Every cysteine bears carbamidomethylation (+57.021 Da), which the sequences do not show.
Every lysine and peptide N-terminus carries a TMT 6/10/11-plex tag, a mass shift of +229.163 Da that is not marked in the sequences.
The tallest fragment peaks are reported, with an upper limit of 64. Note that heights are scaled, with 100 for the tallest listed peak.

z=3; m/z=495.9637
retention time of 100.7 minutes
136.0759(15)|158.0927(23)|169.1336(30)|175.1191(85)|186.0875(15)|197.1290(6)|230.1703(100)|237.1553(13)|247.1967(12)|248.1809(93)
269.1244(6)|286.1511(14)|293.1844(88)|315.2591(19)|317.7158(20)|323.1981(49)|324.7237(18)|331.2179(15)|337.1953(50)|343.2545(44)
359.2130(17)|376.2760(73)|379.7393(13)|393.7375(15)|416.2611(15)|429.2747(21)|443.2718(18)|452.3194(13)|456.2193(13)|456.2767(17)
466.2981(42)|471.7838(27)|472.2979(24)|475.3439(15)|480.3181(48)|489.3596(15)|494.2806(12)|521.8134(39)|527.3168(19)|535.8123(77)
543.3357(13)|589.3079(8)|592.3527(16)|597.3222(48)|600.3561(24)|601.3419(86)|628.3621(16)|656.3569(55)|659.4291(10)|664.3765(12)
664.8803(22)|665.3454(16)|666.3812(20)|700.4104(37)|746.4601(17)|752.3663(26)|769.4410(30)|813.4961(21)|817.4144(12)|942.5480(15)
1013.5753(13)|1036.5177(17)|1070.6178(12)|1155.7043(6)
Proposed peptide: SRAELVGQLQR, very high
Elemental formula: C60[13C]4H113N20[15N]O19 | Share of listed intensity explained: 41% | Protein: Phospholysine phosphohistidine inorganic pyrophosphate phosphatase (LHPP, Q9H008) | Taxon: Homo sapiens | Measured neutral mass: 1484.869 Da
Matched peaks: 175.1191 y1, 416.2611 y3, 601.3419 y5, 700.4104 y6, 813.4961 y7, 1013.5753 y9, 237.1553 b2(2+), 337.1953 b4(2+), 393.7375 b5(2+), 443.2718 b6(2+), 471.7838 b7(2+), 1070.6178 b8, 535.8123 b8(2+), 592.3527 b9(2+), 158.0927 y1-17, 286.1511 y2-17, 456.2767 b2-17, 527.3168 b3-17, 656.3569 b4-17, 769.4410 b5-17, 230.1703 intact tag

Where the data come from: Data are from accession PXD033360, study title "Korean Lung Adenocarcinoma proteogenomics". In terms of species, the sample is from Homo sapiens. Conditions of this sample: material: lung tissue; clinical group: never-smoker lung adenocarcinoma without EGFR or ALK alteration; extract: tryptic peptides, high-pH reversed-phase fraction, global proteome; fraction: 11. Digestion protease: trypsin. Acquisition: HCD on Q Exactive.